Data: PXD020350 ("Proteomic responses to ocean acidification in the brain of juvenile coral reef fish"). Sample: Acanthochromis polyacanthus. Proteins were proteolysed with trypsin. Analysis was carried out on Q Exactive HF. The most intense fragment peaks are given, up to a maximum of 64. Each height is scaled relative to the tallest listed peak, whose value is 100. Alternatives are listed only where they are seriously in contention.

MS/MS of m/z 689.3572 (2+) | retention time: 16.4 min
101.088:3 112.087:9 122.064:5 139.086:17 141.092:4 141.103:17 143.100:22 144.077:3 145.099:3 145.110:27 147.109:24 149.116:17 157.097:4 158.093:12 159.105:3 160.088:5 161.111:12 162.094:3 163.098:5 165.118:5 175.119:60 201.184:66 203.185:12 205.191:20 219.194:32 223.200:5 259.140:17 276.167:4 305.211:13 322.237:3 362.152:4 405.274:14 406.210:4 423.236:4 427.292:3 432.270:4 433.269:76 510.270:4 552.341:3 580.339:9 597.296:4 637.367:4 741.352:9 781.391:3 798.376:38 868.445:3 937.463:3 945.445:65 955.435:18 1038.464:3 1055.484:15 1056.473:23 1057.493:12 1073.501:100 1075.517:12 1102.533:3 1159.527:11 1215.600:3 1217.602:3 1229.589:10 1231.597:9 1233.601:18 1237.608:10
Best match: (+304.21)-QFGGSSSFTR - 99%
PTMs: an iTRAQ 8-plex tag on the N-terminus
Mass error: +0.5 ppm
Bond coverage: 8 of 9
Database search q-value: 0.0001
Order not fixed by the main ion series: G4-S5
Marked peaks: b1 433.269 | y9 945.445 | y1 175.119 | y8 798.376 | y2-NH3 259.140 | a1 405.274 | cleaved tag 305.211 | y1-NH3 158.093 | y7 741.352 | b2 580.339 | R-NH3 immonium 112.087 | b3 637.367 | y3 423.236 | y5 597.296 | y3-NH3 406.210 | y2 276.167 | y4 510.270 | a2 552.341 | b6 868.445 | b8 1102.533 | b7-H2O 937.463